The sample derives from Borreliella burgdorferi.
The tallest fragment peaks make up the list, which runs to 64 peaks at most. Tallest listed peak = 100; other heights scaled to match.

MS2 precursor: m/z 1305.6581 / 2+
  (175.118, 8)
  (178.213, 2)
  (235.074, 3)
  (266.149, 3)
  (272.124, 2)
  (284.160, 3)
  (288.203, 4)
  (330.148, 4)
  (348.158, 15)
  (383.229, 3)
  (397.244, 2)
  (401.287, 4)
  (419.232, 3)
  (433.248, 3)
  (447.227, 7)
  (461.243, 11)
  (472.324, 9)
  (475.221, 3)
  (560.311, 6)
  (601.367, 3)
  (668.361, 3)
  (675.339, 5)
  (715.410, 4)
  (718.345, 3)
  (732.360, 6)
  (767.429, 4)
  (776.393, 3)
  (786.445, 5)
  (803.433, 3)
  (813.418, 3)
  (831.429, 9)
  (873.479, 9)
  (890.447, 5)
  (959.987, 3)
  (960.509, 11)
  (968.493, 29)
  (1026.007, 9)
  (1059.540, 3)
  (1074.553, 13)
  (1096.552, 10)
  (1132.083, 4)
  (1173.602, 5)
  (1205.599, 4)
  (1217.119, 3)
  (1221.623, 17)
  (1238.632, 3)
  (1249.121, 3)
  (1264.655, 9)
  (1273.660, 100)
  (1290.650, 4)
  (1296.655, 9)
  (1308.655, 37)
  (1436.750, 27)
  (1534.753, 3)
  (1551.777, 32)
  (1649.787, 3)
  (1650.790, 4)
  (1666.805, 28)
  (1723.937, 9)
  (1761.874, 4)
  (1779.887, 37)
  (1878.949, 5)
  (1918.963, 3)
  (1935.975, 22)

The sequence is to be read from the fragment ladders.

The precursor at m/z 1305.6581 with charge 2+ has a neutral mass of 2609.302 Da.

The y ladder begins at 19.018 (water plus a proton) and is read from the C-terminus:
y1 175.118: +156.100 = R
y2 288.203: +113.085 = L/I
y3 401.287: +113.084 = L/I
y4 472.324: +71.037 = A
y5 601.367: +129.043 = E
y6 715.410: +114.043 = N
y7 786.445: +71.035 = A
y8 873.479: +87.034 = S
y9 960.509: +87.030 = S
y10 1074.553: +114.044 = N
y11 1221.623: +147.070 = F
y12 1308.655: +87.032 = S
y13 1436.750: +128.095 = K
y14 1551.777: +115.027 = D
y15 1666.805: +115.028 = D
y16 1779.887: +113.082 = L/I
y17 1878.949: +99.062 = V
y18 1935.975: +57.026 = G
Remaining mass between the last y ion and MH+: 674.33 = a gap of unknown composition

b fragments, read from the N-terminus, starting with one proton (1.007):
b(n) 348.158: +347.151 = a gap of unknown composition
b(n) 461.243: +113.085 = L/I
b(n) 560.311: +99.068 = V
b(n) 675.339: +115.028 = D
b(n) 732.360: +57.021 = G
b(n) 831.429: +99.069 = V
b(n) 1059.540: +228.111 = a gap (could be D + L/I, or E + V, or M + P, in either order)

So far the sequence reads [347.151]LVDGVLDDKSFNSSANEALLR, with masses in place of the unread parts. Each L may be isoleucine.

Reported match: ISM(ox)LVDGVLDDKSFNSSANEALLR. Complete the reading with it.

Gap 347.151 -> ISM(ox) (347.151)
The peptide's calculated mass is 2609.301 Da.

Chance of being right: 99%
Annotation: 1273.660 is prec-CH4SO^2+, 1779.887 is y16, 1308.655 is y12, 1551.777 is y14, 968.493 is y18^2+, 1666.805 is y15, 1436.750 is y13, 1935.975 is y18, 1221.623 is y11, 348.158 is b3, 1074.553 is y10, 461.243 is b4, 960.509 is y9, 1296.655 is prec-H2O^2+, 873.479 is y8, 472.324 is y4, 1026.007 is y19^2+, 831.429 is b8, 175.118 is y1, 447.227 is SM(ox)LV internal, 732.360 is b7, 560.311 is b5, 675.339 is b6, 786.445 is y7, 890.447 is y16^2+, 1173.602 is y22-CH4SO^2+, 1878.949 is y17, 288.203 is y2, 767.429 is b8-CH4SO, 715.410 is y6, 330.148 is b3-H2O, 1132.083 is y21^2+, 1650.790 is y15-NH3 13C, 1205.599 is y22^2+, 401.287 is y3, 1290.650 is y12-H2O, 1761.874 is y16-H2O, 1217.119 is y23-CH4SO^2+, 1649.787 is y15-NH3, 1534.753 is y14-NH3, 601.367 is y5, 433.248 is a4, 668.361 is b7-CH4SO, 1249.121 is y23^2+, 776.393 is y14^2+, 803.433 is a8, 813.418 is b8-H2O, 284.160 is b3-CH4SO, 1918.963 is y18-NH3, 959.987 is y18-NH3^2+, 235.074 is SM(ox) internal, 475.221 is M(ox)LVD internal, 1059.540 is b10, 272.124 is VDG internal, 397.244 is b4-CH4SO